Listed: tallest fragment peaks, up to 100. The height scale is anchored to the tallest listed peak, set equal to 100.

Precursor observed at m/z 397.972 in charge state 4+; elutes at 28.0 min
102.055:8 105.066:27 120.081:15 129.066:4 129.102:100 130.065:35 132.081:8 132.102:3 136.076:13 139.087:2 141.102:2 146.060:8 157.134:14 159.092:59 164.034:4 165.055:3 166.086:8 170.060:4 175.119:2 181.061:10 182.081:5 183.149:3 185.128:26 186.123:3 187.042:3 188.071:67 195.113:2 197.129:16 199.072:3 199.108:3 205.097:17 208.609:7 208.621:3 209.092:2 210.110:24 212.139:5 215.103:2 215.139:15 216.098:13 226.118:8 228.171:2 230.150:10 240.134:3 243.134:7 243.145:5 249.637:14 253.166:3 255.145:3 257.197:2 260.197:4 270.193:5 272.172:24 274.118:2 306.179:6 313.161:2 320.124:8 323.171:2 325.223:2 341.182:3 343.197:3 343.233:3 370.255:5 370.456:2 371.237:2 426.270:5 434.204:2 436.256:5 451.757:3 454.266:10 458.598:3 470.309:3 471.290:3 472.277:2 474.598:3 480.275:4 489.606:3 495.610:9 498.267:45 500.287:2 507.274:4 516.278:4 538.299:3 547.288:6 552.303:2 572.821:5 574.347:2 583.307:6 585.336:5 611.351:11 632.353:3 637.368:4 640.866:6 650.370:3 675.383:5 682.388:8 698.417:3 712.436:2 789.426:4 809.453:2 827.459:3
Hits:
* SQTKIEINKKVDW	almost certain
Cleavages seen: 9 of 12
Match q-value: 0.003
Order taken from the database: S1-Q2, T3-K4, K10-V11
Fragment matches: imm(W) (159.092), y1 (205.097), b2 (216.098), y2 (320.124), imm(E) (102.055), y4 (547.288), y9 2+ (572.821), y5 (675.383), y8 2+ (516.278), y8-H2O 2+ (507.274), y6 (789.426), b2-NH3 (199.072), y11 3+ (458.598), y7 2+ (451.757)

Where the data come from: Sample: Macrostomum lignano. Sample conditions: strain: DV1; material: adhesive footprints. Proteolytic enzyme: chymotrypsin. Fragmentation: HCD; instrument: Q Exactive.